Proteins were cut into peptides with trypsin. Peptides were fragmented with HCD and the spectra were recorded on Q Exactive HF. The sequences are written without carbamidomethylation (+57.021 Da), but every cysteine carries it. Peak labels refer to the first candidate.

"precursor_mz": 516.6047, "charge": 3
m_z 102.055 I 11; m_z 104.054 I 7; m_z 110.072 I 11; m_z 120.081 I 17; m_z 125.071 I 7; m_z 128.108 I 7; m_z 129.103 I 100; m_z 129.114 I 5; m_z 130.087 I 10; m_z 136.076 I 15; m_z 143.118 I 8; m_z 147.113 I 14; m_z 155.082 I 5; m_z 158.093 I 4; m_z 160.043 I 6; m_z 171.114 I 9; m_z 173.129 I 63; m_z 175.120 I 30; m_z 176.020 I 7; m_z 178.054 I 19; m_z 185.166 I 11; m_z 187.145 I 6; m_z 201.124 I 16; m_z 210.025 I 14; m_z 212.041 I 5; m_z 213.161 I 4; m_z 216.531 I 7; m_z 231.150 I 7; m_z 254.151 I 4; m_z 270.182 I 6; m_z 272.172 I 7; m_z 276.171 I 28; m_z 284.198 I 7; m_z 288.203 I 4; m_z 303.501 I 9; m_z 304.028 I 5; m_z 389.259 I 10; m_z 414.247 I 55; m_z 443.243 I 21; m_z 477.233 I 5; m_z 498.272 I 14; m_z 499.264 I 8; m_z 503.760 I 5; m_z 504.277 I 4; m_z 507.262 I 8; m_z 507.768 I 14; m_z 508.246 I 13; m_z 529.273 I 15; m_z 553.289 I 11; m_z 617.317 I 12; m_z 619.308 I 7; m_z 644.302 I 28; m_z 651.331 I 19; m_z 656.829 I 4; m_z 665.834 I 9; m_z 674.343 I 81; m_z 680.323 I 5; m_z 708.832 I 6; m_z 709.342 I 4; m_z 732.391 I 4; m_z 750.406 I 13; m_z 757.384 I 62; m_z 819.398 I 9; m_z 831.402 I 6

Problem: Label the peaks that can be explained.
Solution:
  175.120 y1
  477.233 y4
  503.760 y8^2+
  553.289 y9^2+
  617.317 y10^2+
  674.343 y11^2+
  201.124 b2
  158.093 y1-NH3
  665.834 y11-NH3^2+
  173.129 a2
  102.055 Imm-E
  120.081 Imm-F
  129.114 Imm-R

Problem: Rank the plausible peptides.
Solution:
1) SINQVREPFNTSR (99%)